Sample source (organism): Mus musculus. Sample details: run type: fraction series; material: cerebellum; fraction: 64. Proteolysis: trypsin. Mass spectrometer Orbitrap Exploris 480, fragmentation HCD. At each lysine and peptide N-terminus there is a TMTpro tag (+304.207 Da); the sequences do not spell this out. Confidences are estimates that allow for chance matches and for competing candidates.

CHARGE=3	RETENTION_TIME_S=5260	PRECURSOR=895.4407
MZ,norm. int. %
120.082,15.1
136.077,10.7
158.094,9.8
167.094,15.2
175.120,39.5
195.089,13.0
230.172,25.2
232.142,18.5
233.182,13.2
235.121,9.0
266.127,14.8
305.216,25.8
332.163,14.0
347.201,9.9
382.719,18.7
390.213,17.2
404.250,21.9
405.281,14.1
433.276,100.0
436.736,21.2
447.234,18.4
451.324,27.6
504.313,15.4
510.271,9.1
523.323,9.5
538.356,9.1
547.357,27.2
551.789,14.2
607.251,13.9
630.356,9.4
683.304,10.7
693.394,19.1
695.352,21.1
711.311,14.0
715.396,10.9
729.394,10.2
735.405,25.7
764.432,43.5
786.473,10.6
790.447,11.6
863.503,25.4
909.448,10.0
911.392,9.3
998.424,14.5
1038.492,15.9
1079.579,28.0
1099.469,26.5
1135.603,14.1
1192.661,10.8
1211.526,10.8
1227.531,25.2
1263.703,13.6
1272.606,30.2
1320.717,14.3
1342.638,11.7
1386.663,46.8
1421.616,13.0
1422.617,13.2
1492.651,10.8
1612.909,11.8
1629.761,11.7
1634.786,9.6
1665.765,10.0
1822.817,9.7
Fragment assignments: 175.120 y1 +R, 695.352 y6, 909.448 y8 +VD, 1038.492 y9 +E, 1272.606 y11 +PH, 1665.765 y14 +TYE, 523.323 b2 +AF, 735.405 b4 +PD, 436.736 b5(2+) +H, 510.271 b6(2+) +F, 158.094 y1-NH3, 551.789 b7-H2O(2+), 120.082 F immonium, 136.077 Y immonium, 305.216 cleaved tag
Best hit: AFPDHFTYEPHEVDATQGYR [good, 90%]
Backbone bonds with an ion: 9 of 19
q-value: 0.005
Organism: Mus musculus